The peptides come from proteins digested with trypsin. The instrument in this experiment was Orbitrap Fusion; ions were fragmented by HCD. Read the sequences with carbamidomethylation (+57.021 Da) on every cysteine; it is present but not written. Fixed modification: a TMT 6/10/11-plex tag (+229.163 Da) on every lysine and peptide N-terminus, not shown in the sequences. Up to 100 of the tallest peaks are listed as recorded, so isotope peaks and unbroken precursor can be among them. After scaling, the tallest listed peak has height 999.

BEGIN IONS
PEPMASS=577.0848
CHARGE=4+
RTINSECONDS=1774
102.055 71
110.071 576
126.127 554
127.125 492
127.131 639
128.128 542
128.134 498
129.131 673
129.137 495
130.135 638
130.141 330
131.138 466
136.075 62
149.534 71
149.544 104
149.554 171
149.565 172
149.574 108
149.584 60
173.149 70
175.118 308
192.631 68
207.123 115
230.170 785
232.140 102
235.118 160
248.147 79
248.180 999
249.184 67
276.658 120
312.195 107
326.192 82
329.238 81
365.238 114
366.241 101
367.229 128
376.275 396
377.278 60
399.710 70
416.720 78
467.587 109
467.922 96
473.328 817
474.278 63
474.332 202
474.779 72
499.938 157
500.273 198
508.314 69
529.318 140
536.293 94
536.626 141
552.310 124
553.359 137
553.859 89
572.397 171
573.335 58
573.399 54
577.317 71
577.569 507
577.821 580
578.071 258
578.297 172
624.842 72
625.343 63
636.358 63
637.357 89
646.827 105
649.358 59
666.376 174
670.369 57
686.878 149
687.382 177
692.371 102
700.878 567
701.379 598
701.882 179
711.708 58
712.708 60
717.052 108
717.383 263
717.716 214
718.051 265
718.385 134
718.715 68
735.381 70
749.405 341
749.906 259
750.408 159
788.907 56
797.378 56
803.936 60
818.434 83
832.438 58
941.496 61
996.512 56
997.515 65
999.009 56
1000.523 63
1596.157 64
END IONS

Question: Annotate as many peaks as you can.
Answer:
ion	m/z
immonium E	102.055
immonium H	110.071
tag reporter	126.127
tag reporter	127.125
tag reporter	127.131
tag reporter	128.128
tag reporter	128.134
tag reporter	129.131
tag reporter	129.137
tag reporter	130.135
tag reporter	130.141
tag reporter	131.138
cleaved tag	230.170
b(1)	329.238
y(1)	376.275
y(1) iso1	377.278
b(11) 3+	467.587
b(11) 3+ iso1	467.922
y(2)	473.328
y(2) iso1	474.332
b(12) 3+	499.938
b(12) 3+ iso1	500.273
b(3)	529.318
y(3)	572.397
y(3) iso1	573.399
b(10) 2+	636.358
b(4)	666.376
b(11)-NH3 2+	692.371
b(11) 2+	700.878
b(11) 2+ iso1	701.379
b(11) 2+ iso2	701.882
b(12) 2+	749.405
b(12) 2+ iso1	749.906
b(12) 2+ iso2	750.408

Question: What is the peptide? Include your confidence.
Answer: VAEHPPRPASEPHVVPK (99%)

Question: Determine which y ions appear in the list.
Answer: y1, y2 and y3.

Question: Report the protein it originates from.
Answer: Titin (A0A8D0P1X1), residues 701 to 717; number of other genes with the same peptide: 31.

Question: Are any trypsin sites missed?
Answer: Zero missed sites.